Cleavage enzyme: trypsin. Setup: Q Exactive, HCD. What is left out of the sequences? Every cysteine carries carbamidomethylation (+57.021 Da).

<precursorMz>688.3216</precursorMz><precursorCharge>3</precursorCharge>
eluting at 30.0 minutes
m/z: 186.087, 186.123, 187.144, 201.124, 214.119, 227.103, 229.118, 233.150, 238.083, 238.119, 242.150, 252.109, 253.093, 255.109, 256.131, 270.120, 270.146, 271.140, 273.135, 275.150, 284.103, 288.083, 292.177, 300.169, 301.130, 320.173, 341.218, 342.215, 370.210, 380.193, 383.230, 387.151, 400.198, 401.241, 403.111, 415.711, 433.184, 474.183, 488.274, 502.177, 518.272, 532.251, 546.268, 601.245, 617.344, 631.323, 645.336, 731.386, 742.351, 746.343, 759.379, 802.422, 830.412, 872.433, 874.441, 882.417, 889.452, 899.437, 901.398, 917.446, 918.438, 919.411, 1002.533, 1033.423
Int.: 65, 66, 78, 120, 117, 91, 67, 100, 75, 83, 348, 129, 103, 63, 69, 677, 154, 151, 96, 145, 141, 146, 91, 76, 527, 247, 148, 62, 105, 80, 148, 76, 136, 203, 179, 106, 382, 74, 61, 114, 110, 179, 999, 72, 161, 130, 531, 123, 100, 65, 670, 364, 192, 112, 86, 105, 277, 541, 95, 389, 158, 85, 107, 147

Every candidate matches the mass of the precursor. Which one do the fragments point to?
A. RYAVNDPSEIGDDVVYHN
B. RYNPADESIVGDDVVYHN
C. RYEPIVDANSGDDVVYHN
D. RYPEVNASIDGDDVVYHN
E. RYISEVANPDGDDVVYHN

Choice D (RYPEVNASIDGDDVVYHN). Matched b and y ions: 6 for A, 6 for B, 7 for C, 14 for D and 7 for E.

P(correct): 0.99
Fragment annotation:
- 186.09: int. NA
- 186.12: int. VN-28
- 201.12: int. SI
- 214.12: int. VN
- 227.10: int. PE
- 229.12: int. EV
- 252.11: y2-18
- 253.09: y2-17
- 270.12: y2
- 273.14: int. YH-28
- 288.08: int. DGD
- 292.18: a2
- 301.13: int. YH
- 320.17: b2
- 380.19: b6^2+
- 387.15: int. GDDV
- 400.20: b3-17
- 403.11: int. DGDD
- 415.71: b7^2+
- 433.18: y3
- 518.27: a4
- 532.25: y4
- 546.27: b4
- 617.34: a5
- 631.32: y5
- 645.34: b5
- 731.39: a6
- 742.35: b6-17
- 746.34: y6
- 759.38: b6
- 802.42: a7
- 830.41: b7
- 889.45: a8
- 899.44: b8-18
- 917.45: b8
- 1033.42: y9